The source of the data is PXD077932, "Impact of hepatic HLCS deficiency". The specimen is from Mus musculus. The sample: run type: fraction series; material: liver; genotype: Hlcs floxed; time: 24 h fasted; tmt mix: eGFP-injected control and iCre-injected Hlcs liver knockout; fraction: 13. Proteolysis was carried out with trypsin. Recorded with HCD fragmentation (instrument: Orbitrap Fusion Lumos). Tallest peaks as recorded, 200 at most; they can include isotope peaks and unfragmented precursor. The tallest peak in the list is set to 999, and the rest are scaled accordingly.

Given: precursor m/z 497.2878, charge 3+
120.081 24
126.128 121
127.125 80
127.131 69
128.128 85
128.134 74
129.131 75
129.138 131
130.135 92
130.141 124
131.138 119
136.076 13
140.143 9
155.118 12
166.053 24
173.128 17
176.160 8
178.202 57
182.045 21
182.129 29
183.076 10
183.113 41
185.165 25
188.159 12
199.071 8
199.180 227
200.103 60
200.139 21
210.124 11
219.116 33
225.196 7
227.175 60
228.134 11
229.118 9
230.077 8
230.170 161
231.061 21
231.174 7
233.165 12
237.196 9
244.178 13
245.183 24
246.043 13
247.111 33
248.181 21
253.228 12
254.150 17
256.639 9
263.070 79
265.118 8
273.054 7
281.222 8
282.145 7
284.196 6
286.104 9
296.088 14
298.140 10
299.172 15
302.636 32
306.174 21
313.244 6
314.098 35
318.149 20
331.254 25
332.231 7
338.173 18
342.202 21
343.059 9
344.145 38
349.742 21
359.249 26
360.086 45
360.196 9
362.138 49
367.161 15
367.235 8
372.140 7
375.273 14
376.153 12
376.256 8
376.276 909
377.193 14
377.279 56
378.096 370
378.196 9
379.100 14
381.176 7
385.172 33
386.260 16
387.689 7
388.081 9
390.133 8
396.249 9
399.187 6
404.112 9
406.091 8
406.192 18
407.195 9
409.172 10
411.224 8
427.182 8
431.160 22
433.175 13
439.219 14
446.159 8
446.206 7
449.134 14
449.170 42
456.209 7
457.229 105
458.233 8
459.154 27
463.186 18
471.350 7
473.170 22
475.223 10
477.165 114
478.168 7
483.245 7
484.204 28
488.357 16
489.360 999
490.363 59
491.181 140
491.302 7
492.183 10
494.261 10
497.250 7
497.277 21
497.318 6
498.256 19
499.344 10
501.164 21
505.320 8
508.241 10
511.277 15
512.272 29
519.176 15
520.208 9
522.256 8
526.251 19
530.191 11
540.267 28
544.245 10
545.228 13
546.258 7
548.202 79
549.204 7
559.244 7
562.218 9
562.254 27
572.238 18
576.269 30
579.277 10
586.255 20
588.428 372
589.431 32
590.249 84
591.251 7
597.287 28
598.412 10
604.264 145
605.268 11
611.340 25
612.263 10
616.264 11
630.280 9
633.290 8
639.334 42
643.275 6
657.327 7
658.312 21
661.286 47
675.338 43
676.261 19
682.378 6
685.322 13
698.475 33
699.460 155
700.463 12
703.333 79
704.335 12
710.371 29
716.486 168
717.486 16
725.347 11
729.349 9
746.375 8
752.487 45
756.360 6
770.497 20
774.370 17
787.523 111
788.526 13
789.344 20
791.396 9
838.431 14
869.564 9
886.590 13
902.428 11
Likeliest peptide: LIDDM[+15.9949]VAQVLK[+229.1629]
Estimated probability: 0.99
Modified residues: oxidation on M5 and a TMT 6/10/11-plex tag on K11; Elemental formula: C63[13C]4H117N14[15N]O20S; Calculated monoisotopic mass: 1488.8425 Da; Cleavages seen: 9 of 10; Neutral mass: 1488.842 Da; Order not shown by the fragments: none
Explained peaks: tag reporter (126.128), tag reporter (127.125), tag reporter (127.131), tag reporter (128.128), tag reporter (128.134), tag reporter (129.131), tag reporter (129.138), tag reporter (130.135), tag reporter (130.141), tag reporter (131.138), a2 (199.180), int. AQ (200.103), int. QV-CO (200.139), int. M[+15.9949]V-CO (219.116), b2 (227.175), int. QV (228.134), int. ID (229.118), whole tag (230.170), int. DD (231.061), whole tag 13C (231.174), y2²⁺ (245.183), int. M[+15.9949]V (247.111), int. DM[+15.9949] (263.070), int. VAQ (299.172), int. M[+15.9949]VA (318.149), b3 (342.202), int. IDD (344.145), y1-NH3 (359.249), int. DM[+15.9949]V (362.138), y1 (376.276), y1 13C (377.279), int. DDM[+15.9949] (378.096), int. DDM[+15.9949] 13C (379.100), int. DM[+15.9949]VA (433.175), b4-H2O (439.219), int. M[+15.9949]VAQ (446.206), b4 (457.229), b4 13C (458.233), y2-H2O (471.350), int. DDM[+15.9949]V (477.165), int. DDM[+15.9949]V 13C (478.168), y2 (489.360), y2 13C (490.363), int. IDDM[+15.9949] (491.181), int. IDDM[+15.9949] 13C (492.183), b5-CH4SO (540.267), a5 (576.269), b5-H2O (586.255), y3 (588.428), y3 13C (589.431), b5 (604.264), b5 13C (605.268), b6-CH4SO (639.334), a6 (675.338), b6-H2O (685.322), y4-H2O (698.475), y4-NH3 (699.460), y4-NH3 13C (700.463), b6 (703.333), b6 13C (704.335), b7-CH4SO (710.371), y4 (716.486), y4 13C (717.486), a7 (746.375), b7-H2O (756.360), y5-NH3 (770.497), b7 (774.370), y5 (787.523), y5 13C (788.526), b8-CH4SO (838.431), y6-NH3 (869.564), y6 (886.590), b8 (902.428)